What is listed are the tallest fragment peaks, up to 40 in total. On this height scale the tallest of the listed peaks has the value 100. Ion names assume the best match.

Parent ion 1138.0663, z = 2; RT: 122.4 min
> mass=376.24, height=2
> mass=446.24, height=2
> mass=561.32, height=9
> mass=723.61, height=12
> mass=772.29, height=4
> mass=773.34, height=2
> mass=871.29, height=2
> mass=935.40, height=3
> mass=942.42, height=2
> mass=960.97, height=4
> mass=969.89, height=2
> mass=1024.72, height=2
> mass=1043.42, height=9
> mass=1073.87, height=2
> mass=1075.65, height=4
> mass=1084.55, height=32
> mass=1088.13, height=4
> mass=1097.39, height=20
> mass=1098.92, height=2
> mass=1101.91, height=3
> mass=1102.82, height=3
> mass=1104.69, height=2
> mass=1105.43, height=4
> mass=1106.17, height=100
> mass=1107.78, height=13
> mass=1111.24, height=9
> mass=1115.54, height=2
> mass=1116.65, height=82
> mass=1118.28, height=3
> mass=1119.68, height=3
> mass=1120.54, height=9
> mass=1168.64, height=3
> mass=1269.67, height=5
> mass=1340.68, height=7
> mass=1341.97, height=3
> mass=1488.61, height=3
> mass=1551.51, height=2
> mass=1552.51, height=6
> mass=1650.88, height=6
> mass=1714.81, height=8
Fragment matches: 376.24 y1, 723.61 y4, 1024.72 y6, 1168.64 y8, 1269.67 y9, 1340.68 y10, 1714.81 y14, 446.24 b2, 561.32 b3, 935.40 b7, 1107.78 b9, 1552.51 b13
Sequence: [TMT6plex]-TDDGM[Oxidation]AVATGSWDSFLK[TMT6plex] (very strong, 99%)
Formula: C94[13C]8H157N21[15N]2O33S
Monoisotopic mass: 2274.1244 Da
Precursor mass error: -2.8 ppm
Matched intensity: 18%
Cleavages seen: 8 of 16

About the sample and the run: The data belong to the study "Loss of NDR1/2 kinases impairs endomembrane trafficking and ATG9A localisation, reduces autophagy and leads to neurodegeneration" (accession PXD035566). The origin of the sample is Mus musculus. Sample conditions: strain: C57BL/6J background; material: hippocampus; time: postnatal day 20; extract: total proteome (phospho-enrichment flow-through), high-pH reversed-phase fraction; tmt mix: 5 control and 5 Ndr1/2 double knockout hippocampi; fraction: high-pH fraction 4. The digestion used trypsin. The instrument in this experiment was Orbitrap Eclipse; ions were fragmented by CID. MS2 resolution: low (0.5 m/z tolerance).